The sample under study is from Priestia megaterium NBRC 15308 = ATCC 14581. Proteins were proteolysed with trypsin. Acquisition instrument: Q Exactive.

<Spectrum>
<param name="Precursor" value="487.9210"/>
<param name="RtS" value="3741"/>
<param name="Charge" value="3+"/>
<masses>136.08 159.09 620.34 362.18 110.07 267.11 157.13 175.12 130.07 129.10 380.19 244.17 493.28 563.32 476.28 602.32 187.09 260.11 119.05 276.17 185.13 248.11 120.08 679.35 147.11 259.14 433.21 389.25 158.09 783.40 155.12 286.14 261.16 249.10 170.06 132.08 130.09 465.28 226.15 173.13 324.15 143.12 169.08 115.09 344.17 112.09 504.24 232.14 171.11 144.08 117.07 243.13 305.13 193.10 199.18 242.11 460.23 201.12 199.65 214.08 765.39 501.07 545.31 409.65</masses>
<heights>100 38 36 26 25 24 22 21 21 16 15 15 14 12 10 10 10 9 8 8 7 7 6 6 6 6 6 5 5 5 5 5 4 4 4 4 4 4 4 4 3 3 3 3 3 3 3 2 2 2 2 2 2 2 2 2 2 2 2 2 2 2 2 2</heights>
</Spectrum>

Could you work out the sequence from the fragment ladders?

The 3+ precursor ion, m/z 487.9210, has neutral mass 1460.741 Da.

The y series is read from the C-terminus and starts from water plus a proton (19.018):
y1 175.12: +156.10 = R
y2 276.17: +101.05 = T
y3 389.25: +113.08 = L/I
y4 476.28: +87.03 = S
y5 563.32: +87.04 = S
y6 620.34: +57.02 = G
y7 783.40: +163.06 = Y
Taking the last y ion from MH+ leaves 678.35 = a stretch that the mass alone does not identify

Beginning at a proton (1.007), read the b ions from the N-terminus:
b2 267.11: +266.10 = possibly E + H (order not shown)
b3 380.19: +113.08 = L/I
b4 493.28: +113.09 = L/I
b5 679.35: +186.07 = W

These steps get as far as [266.10]LLWYGSSLTR, leaving the gaps open. L is written for L/I.

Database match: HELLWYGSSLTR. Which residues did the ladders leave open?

266.10: HE, 266.102 by calculation
The peptide's calculated mass is 1460.741 Da.

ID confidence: confident
Assignments: 175.12 y1, 276.17 y2, 389.25 y3, 476.28 y4, 563.32 y5, 620.34 y6, 783.40 y7, 267.11 b2, 380.19 b3, 493.28 b4, 679.35 b5, 158.09 y1-NH3, 259.14 y2-NH3, 545.31 y5-H2O, 602.32 y6-H2O, 765.39 y7-H2O, 249.10 b2-H2O, 362.18 b3-H2O, 465.28 a4, 173.13 internal-SL-CO, 201.12 internal-SL, 243.13 internal-EL, 110.07 imm. H, 112.09 imm. R-NH3, 136.08 imm. Y, 159.09 imm. W